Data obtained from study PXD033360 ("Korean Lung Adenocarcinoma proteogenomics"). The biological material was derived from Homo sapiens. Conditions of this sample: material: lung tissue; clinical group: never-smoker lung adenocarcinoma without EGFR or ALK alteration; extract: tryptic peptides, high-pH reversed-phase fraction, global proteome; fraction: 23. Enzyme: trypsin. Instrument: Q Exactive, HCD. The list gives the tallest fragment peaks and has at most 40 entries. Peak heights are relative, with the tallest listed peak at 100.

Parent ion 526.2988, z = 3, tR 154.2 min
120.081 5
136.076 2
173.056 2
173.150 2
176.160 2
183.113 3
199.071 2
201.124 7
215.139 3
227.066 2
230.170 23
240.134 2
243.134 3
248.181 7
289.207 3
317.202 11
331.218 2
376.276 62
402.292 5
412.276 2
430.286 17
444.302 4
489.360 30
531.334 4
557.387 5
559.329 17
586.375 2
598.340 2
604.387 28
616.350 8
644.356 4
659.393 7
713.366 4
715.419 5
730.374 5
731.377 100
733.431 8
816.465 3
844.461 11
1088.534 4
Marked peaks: b5 = 731.377; y1 = 376.276; y2 = 489.360; y3 = 604.387; whole tag = 230.170; b2 = 430.286; b3 = 559.329; b1 = 317.202; b6 = 844.461; y4 = 733.431; b4 = 616.350; y4-H2O = 715.419; a2 = 402.292; a3 = 531.334; b8 = 1088.534; b5-H2O = 713.366; a1 = 289.207; internal LE = 243.134; a6 = 816.465; internal LE-CO = 215.139; internal GD = 173.056; b4-H2O = 598.340; y3-H2O = 586.375; b2-H2O = 412.276
Putative peptide: (tmt)-SLEGDLEDLK(tmt)
How sure: almost certain
Other possibilities: none close
Modified residues: a TMT 6/10/11-plex tag on the N-terminus and a TMT 6/10/11-plex tag on K10 | Formula: C63[13C]8H119N13[15N]2O24 | Error: -1.0 ppm | Explained intensity: 86% | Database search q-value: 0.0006 | Protein's organism: Homo sapiens | Neutral mass: 1575.875 Da | Stretches of unproven order: none